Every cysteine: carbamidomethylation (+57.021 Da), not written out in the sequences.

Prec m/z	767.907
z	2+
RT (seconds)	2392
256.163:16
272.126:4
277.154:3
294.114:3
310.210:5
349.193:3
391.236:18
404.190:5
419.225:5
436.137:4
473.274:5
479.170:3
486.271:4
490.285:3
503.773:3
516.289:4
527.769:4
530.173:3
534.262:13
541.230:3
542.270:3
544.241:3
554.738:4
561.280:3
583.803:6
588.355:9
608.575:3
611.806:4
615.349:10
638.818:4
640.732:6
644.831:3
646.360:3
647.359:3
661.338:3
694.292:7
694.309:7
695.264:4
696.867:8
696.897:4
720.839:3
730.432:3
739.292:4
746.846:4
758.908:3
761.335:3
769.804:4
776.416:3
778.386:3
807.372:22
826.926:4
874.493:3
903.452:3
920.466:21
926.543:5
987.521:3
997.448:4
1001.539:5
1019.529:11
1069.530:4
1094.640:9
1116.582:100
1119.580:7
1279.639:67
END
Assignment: AAIYPVILCGGSGTR - 99%
Mods: only the fixed ones; Backbone bonds with an ion: 8 of 14; From protein: mannose-1-phosphate guanylyltransferase (CCNA_03733, A0A0H3CDV9); Measured neutral mass: 1533.799 Da
Ions assigned: y6 = 534.262, y7 = 694.292, y8 = 807.372, y8²⁺ = 404.190, y9 = 920.466, y10 = 1019.529, y11 = 1116.582, y12 = 1279.639, y13²⁺ = 696.867, b3 = 256.163, b4 = 419.225, b5 = 516.289, b6 = 615.349, b9 = 1001.539, y9-NH3 = 903.452, a4 = 391.236, precursor-H2O²⁺ = 758.908, IY internal = 277.154, PVI internal = 310.210, IYPV internal = 473.274, VILC internal = 486.271

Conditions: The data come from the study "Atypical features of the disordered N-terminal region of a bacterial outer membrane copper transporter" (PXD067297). Species: Caulobacter vibrioides NA1000. Sample conditions: strain: NA1000; medium: PYE. Proteolysis was carried out with trypsin. MS used: timsTOF Pro.